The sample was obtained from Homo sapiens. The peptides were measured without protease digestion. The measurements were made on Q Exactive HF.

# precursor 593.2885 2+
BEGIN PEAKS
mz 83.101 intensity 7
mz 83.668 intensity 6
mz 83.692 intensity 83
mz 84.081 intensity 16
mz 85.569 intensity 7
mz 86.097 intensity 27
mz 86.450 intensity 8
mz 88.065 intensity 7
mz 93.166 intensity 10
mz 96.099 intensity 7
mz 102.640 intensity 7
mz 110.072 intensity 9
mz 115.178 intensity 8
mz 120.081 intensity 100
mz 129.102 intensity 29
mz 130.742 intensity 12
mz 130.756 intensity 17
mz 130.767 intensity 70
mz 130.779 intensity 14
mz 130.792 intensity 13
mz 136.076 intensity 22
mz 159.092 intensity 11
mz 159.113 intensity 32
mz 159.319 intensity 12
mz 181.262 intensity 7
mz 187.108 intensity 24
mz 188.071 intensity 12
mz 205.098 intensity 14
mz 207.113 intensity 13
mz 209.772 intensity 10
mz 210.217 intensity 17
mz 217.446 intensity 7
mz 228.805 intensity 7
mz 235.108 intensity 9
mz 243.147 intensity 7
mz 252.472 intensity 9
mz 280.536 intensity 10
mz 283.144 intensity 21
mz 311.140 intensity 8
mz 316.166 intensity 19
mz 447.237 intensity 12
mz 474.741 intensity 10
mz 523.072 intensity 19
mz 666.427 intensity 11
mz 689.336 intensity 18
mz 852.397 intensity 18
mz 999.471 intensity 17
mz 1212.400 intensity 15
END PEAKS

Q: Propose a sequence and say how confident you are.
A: VSFYNQNKW
Confidence: 0.99

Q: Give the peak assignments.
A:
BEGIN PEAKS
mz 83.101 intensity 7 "?"
mz 83.668 intensity 6 "?"
mz 83.692 intensity 83 "?"
mz 84.081 intensity 16 "Imm-K-NH3"
mz 85.569 intensity 7 "?"
mz 86.097 intensity 27 "?"
mz 86.450 intensity 8 "?"
mz 88.065 intensity 7 "?"
mz 93.166 intensity 10 "?"
mz 96.099 intensity 7 "?"
mz 102.640 intensity 7 "?"
mz 110.072 intensity 9 "?"
mz 115.178 intensity 8 "?"
mz 120.081 intensity 100 "Imm-F"
mz 129.102 intensity 29 "?"
mz 130.742 intensity 12 "?"
mz 130.756 intensity 17 "?"
mz 130.767 intensity 70 "?"
mz 130.779 intensity 14 "?"
mz 130.792 intensity 13 "?"
mz 136.076 intensity 22 "Imm-Y"
mz 159.092 intensity 11 "Imm-W"
mz 159.113 intensity 32 "a2"
mz 159.319 intensity 12 "?"
mz 181.262 intensity 7 "?"
mz 187.108 intensity 24 "b2"
mz 188.071 intensity 12 "?"
mz 205.098 intensity 14 "y1"
mz 207.113 intensity 13 "?"
mz 209.772 intensity 10 "?"
mz 210.217 intensity 17 "?"
mz 217.446 intensity 7 "?"
mz 228.805 intensity 7 "?"
mz 235.108 intensity 9 "?"
mz 243.147 intensity 7 "?"
mz 252.472 intensity 9 "?"
mz 280.536 intensity 10 "?"
mz 283.144 intensity 21 "?"
mz 311.140 intensity 8 "?"
mz 316.166 intensity 19 "b3-H2O"
mz 447.237 intensity 12 "y3"
mz 474.741 intensity 10 "?"
mz 523.072 intensity 19 "?"
mz 666.427 intensity 11 "?"
mz 689.336 intensity 18 "y5"
mz 852.397 intensity 18 "y6"
mz 999.471 intensity 17 "y7"
mz 1212.400 intensity 15 "?"
END PEAKS

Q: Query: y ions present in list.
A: y1, y3, y5, y6 and y7.

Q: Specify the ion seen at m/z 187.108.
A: m/z 187.108 = b2; the first 2 residues (VS), charge 1+.

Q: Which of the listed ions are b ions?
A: b2.